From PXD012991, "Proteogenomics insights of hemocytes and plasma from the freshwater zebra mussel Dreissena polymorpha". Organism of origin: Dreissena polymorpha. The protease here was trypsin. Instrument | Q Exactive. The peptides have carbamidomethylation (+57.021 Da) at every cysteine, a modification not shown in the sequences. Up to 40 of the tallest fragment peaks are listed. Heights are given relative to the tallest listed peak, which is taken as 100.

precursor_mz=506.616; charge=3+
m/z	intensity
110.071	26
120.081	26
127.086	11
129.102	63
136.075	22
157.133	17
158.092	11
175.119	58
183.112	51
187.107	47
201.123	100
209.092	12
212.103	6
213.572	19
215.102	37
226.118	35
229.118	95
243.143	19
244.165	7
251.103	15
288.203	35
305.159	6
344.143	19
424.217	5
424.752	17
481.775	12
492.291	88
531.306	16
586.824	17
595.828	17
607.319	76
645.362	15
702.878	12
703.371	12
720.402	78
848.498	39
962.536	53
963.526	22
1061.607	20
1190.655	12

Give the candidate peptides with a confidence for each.
LDVEVNKLDGLFR (very strong)

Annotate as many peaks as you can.
120.081 is immonium F, 158.092 is y1-NH3, 175.119 is y1, 187.107 is internal DV-CO, 201.123 is a2, 215.102 is internal DV, 229.118 is b2, 243.143 is internal NK, 305.159 is y2-NH3, 344.143 is internal DVE, 424.752 is y7^2+, 481.775 is y8^2+, 492.291 is y4, 531.306 is y9^2+, 586.824 is y10-H2O^2+, 595.828 is y10^2+, 607.319 is y5, 645.362 is y11^2+, 702.878 is y12^2+, 703.371 is y6-NH3, 720.402 is y6, 848.498 is y7, 962.536 is y8, 1061.607 is y9, 1190.655 is y10

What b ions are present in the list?
b2.

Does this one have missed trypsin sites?
The peptide has 1, after K7.